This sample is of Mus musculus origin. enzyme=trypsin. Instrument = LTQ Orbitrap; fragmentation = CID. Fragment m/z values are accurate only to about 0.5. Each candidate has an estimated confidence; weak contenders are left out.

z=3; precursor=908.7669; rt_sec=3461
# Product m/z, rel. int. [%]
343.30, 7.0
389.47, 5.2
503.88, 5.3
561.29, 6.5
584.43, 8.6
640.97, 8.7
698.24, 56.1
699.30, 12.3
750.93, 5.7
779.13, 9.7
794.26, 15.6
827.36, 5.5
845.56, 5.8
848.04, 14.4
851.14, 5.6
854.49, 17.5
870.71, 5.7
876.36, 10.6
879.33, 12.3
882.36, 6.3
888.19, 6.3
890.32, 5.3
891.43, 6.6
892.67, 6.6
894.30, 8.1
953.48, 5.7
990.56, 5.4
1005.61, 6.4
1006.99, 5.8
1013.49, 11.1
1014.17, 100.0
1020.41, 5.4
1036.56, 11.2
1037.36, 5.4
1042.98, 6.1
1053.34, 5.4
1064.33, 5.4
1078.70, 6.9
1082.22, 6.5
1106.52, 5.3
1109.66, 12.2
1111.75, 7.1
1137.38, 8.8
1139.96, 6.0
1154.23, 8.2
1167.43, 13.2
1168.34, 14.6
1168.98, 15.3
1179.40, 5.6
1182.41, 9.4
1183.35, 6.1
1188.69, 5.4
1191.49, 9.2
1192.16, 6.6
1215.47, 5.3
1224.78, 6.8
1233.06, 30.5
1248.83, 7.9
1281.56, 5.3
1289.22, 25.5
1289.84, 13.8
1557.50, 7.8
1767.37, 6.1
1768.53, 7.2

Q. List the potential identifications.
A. NLDPEEPIQTSGYIC[+57.0215]NFEDLEIK (90%)

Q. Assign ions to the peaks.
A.
mz,ion
584.43,y9^2
640.97,y10^2
698.24,b6
699.30,b6 isotope
750.93,y12^2
779.13,b14^2
794.26,y13^2
876.36,y7-NH3
890.32,b8-H2O
891.43,b8-NH3
1014.17,y17^2
1036.56,b9
1078.70,y18^2
1137.38,b10
1167.43,y9
1168.98,b20^2
1182.41,y20-H2O^2
1191.49,y20^2
1233.06,b21^2
1281.56,b12
1289.84,b22^2
1557.50,b14